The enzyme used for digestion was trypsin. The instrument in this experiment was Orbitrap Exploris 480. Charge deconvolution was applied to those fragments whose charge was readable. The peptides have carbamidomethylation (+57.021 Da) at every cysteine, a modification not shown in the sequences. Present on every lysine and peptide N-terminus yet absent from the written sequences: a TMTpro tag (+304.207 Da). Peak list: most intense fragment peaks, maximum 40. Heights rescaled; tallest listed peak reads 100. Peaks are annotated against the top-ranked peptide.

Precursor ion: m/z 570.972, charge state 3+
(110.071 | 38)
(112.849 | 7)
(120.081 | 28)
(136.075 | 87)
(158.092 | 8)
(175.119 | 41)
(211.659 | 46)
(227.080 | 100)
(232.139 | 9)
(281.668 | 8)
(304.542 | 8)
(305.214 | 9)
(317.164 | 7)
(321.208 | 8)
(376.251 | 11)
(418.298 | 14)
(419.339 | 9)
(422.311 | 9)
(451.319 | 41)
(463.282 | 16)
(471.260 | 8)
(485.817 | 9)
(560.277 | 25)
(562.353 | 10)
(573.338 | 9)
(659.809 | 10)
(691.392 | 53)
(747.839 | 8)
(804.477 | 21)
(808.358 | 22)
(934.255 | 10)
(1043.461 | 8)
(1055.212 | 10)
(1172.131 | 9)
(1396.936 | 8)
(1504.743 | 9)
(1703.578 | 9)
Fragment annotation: 175.119 y1 +R | 232.139 y2 +G | 808.358 y7 | 376.251 b1 +A | 463.282 b2 +S | 562.353 b3 +V | 691.392 b4 +E | 804.477 b5 +L | 158.092 y1-NH3 | 120.081 imm(F) | 305.214 cleaved tag
Interpretation: ASVELVFDNAEGR
Confidence in the match: 0.99
Monoisotopic mass: 1709.8909 Da | Intensity explained: 31% | Bond coverage: 8 of 12 | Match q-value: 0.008 | Measured neutral mass: 1709.894 Da